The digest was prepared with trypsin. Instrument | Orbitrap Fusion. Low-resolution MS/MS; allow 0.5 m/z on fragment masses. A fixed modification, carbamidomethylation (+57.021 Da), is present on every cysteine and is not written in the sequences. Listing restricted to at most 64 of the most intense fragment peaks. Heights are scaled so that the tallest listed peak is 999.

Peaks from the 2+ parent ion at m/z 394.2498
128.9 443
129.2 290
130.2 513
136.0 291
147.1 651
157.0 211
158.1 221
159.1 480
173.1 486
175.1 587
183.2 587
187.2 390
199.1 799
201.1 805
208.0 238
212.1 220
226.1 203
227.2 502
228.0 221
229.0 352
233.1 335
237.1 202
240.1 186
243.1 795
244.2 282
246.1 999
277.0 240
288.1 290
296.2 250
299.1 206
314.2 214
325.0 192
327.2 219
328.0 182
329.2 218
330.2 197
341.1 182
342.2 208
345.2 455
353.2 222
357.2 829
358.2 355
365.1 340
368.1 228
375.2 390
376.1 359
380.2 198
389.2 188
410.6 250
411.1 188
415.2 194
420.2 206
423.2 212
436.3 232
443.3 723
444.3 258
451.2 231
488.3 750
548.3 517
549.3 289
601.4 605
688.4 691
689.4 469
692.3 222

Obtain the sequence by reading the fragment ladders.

The precursor at m/z 394.2498 with charge 2+ has a neutral mass of 786.485 Da.

Take water plus a proton (19.018) as the start and read the y series from the C-terminus:
y1 147.1: +128.1 = K/Q
y2 246.1: +99.0 = V
y3 375.2: +129.1 = E
y4 488.3: +113.1 = L/I
y5 601.4: +113.1 = L/I
y6 688.4: +87.0 = S
Intact peptide (MH+) less the final y ion: 99.1 = V

With a calculated mass of 786.485 Da, VSLLEVK is the matched peptide. The masses do not tell L from I or K from Q, so that choice is not read from the ladders.

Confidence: near certain
Assigned peaks: {"147.1": "y1", "246.1": "y2", "375.2": "y3", "488.3": "y4", "601.4": "y5", "688.4": "y6", "187.2": "b2", "159.1": "a2"}